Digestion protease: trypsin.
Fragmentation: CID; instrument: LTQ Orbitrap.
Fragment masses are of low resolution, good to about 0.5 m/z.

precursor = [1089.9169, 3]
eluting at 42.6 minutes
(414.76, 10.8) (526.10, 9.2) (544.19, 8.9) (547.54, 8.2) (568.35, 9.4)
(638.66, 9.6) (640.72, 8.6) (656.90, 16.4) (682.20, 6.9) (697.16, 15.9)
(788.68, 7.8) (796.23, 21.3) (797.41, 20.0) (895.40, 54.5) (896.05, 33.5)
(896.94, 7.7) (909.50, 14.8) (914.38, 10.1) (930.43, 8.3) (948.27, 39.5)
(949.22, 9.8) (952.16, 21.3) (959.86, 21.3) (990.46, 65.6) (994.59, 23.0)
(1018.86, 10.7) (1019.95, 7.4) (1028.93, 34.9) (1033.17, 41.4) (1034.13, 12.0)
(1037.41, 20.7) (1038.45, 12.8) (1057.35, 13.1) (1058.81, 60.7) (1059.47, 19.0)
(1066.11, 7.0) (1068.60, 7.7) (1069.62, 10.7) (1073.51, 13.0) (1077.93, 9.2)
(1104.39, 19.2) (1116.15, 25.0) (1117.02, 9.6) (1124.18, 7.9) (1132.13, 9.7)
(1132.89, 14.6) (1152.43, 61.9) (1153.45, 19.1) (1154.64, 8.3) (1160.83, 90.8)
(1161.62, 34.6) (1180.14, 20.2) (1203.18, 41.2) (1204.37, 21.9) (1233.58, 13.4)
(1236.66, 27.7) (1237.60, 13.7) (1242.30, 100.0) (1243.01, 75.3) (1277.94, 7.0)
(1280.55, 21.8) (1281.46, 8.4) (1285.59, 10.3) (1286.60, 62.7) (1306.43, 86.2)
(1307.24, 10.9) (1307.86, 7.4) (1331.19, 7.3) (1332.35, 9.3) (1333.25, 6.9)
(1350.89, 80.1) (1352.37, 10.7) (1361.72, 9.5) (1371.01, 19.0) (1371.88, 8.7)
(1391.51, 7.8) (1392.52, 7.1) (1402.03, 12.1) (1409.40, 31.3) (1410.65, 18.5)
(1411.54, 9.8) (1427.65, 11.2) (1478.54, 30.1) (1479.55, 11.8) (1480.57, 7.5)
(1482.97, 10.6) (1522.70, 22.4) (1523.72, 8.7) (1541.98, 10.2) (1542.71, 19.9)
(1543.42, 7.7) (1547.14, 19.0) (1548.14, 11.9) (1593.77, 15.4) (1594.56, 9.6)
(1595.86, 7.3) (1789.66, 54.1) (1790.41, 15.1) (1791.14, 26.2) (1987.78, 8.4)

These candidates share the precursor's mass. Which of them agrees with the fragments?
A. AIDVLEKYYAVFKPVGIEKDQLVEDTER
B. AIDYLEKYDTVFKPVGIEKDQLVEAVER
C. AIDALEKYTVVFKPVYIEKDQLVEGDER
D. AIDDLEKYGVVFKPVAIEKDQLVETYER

Option D. Matched b and y ion counts: 7 for A, 6 for B, 17 for C and 41 for D.

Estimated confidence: 0.99
Fragment annotation: b14^3+ = 526.10, y10^2+ = 640.72, y5 = 697.16, y6 = 796.23, y15^2+ = 895.40, y7 = 909.50, b8 = 948.27, b8 13C = 949.22, y16^2+ = 959.86, y25^3+ = 990.46, b18^2+ = 994.59, y17^2+ = 1033.17, y8 = 1037.41, y8 13C = 1038.45, b19^2+ = 1058.81, y27^3+ = 1066.11, y18-H2O^2+ = 1073.51, b10 = 1104.39, b20^2+ = 1116.15, y19^2+ = 1132.13, y9 = 1152.43, y9 13C = 1153.45, y20^2+ = 1160.83, b21^2+ = 1180.14, b22^2+ = 1236.66, y21^2+ = 1242.30, y10 = 1280.55, y10 13C = 1281.46, b23^2+ = 1286.60, y22^2+ = 1306.43, b24^2+ = 1350.89, y23-H2O^2+ = 1361.72, y23^2+ = 1371.01, y11-H2O = 1391.51, y11-H2O 13C = 1392.52, y11 = 1409.40, y24^2+ = 1427.65, b13 = 1478.54, b13 13C = 1479.55, b26^2+ = 1482.97, y12 = 1522.70, y12 13C = 1523.72, y26^2+ = 1542.71, b27^2+ = 1547.14, y13 = 1593.77, y15 = 1789.66, b18 = 1987.78